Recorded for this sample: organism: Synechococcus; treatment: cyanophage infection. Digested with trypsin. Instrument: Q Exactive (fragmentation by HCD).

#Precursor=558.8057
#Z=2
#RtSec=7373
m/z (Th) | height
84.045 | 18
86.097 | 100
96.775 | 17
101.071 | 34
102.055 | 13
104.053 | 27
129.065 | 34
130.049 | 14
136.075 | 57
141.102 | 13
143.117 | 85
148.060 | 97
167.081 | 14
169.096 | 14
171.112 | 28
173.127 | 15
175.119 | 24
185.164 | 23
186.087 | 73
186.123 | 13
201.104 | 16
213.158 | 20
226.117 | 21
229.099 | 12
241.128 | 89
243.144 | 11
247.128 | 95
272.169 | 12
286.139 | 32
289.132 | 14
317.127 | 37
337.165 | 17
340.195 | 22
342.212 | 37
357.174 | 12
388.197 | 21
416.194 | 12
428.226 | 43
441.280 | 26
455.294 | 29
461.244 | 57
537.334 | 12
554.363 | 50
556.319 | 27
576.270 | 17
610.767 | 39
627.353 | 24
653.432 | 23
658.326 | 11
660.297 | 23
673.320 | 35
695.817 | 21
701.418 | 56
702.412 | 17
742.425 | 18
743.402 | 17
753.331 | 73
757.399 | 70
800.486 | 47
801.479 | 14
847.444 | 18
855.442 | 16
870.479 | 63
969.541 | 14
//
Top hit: GAGMVGK(cam)VIVE (0.75); alternatively anything else (0.25)
Peak annotations: imm. L/I (86.10), y1 (148.06), y2 (247.13), b3 (186.09), b8 (757.40), b9 (870.48), y6 (701.42), y7 (800.49), int VGK(cam) (342.21), b4 (317.13), a2 (101.07), b2 (129.07), int GK(cam)VI (455.29), imm. M (104.05), int VGK(cam)V (441.28), int VI-CO (185.16), a5 (388.20), int VI (213.16), imm. E-H2O (84.05), y1-H2O (130.05), a4 (289.13), imm. E (102.06), b5 (416.19), int GK(cam) (243.14), b7 (658.33)